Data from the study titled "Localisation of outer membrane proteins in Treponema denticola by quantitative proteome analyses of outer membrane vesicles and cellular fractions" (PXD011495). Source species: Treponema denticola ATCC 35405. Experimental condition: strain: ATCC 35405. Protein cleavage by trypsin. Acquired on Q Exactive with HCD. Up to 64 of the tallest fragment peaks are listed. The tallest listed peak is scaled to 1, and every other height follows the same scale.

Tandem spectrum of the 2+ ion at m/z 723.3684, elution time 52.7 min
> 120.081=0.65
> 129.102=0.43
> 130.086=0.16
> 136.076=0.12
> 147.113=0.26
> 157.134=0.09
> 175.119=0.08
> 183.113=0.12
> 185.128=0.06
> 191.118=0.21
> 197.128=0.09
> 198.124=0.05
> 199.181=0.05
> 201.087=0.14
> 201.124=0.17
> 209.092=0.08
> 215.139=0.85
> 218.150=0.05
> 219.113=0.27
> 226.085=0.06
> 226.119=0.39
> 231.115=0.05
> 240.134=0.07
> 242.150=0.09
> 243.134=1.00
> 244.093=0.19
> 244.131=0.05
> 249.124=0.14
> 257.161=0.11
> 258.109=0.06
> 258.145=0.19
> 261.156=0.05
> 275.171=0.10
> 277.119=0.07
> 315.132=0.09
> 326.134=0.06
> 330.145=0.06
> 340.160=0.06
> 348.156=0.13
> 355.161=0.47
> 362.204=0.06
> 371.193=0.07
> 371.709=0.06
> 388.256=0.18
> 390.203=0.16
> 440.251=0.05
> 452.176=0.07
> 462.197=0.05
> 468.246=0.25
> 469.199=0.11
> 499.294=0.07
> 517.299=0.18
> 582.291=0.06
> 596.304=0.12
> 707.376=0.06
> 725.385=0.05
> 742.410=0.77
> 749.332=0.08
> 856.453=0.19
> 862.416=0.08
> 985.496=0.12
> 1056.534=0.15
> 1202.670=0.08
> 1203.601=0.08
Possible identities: {"IEFAENPQELQK": "very strong"}
Chemical formula: C64H100N16O22
Theoretical neutral mass: 1444.7198 Da
Mass error: +1.7 ppm
Share of listed intensity explained: 82%
Bonds covered: 9 of 11
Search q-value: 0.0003
Source protein: Tetratricopeptide repeat protein (TDE_1245, Q73NB0)
Residues whose order the peaks leave open: I1-E2, P7-Q8
Peak annotations:
120.081 → imm(F)
129.102 → y1-H2O
130.086 → y1-NH3
147.113 → y1
191.118 → FA-CO internal
198.124 → PQ-CO internal
201.087 → AE internal
215.139 → a2
219.113 → FA internal
226.119 → PQ internal
242.150 → LQ internal
243.134 → b2
244.093 → EN internal
249.124 → EF-CO internal
257.161 → y2-H2O
258.109 → QE internal
258.145 → y2-NH3
275.171 → y2
277.119 → EF internal
315.132 → AEN internal
330.145 → EFA-H2O internal
340.160 → NPQ internal
348.156 → EFA internal
355.161 → PQE internal
362.204 → a3
371.193 → QEL internal
371.709 → y6 2+
388.256 → y3
390.203 → b3
462.197 → FAEN internal
468.246 → PQEL internal
517.299 → y4
596.304 → PQELQ internal
725.385 → y6-NH3
742.410 → y6
856.453 → y7
985.496 → y8
1056.534 → y9
1203.601 → y10